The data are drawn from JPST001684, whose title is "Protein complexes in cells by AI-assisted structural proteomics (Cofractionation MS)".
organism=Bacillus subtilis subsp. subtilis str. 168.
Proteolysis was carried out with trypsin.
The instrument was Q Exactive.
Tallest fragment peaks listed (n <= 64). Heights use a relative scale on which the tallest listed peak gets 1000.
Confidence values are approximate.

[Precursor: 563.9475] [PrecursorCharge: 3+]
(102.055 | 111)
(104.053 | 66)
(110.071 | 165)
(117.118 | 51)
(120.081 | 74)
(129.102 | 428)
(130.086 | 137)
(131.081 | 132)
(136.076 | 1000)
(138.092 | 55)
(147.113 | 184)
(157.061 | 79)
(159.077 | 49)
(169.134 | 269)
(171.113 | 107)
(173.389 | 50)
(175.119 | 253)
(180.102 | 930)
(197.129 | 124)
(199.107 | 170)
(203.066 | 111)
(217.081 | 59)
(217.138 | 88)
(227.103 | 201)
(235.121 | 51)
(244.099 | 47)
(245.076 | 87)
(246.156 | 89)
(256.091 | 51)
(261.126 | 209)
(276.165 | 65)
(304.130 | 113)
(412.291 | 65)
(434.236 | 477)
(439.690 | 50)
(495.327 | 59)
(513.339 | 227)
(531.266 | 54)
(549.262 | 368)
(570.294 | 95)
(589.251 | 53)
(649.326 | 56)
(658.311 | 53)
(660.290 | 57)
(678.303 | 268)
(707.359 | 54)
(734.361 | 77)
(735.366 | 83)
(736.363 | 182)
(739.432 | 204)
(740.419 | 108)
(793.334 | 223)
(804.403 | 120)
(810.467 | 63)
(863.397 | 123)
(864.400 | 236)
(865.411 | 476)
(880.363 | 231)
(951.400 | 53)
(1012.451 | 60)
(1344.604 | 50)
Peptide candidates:
1) KLGITPEASDEDGTTR: secure
PTMs: none
Formula: C69H116N20O29
Theoretical neutral mass: 1688.8217 Da
Mass error: -0.6 ppm
Protein match: Uncharacterized protein YjjA (yjjA, O34394)
Location: 109-124
Precursor neutral mass: 1688.821 Da
Order taken from the database: K1-I4, P6-E7, G13-T14
Interpreted peaks:
180.102  y3-H2O^2
434.236  y4
549.262  y5
678.303  y6
175.119  y1
880.363  y8
513.339  b5
793.334  y7
739.432  b7
102.055  E immonium
276.165  y2
412.291  b4
810.467  b8
495.327  b5-H2O
660.290  y6-H2O
589.251  y11^2
951.400  y9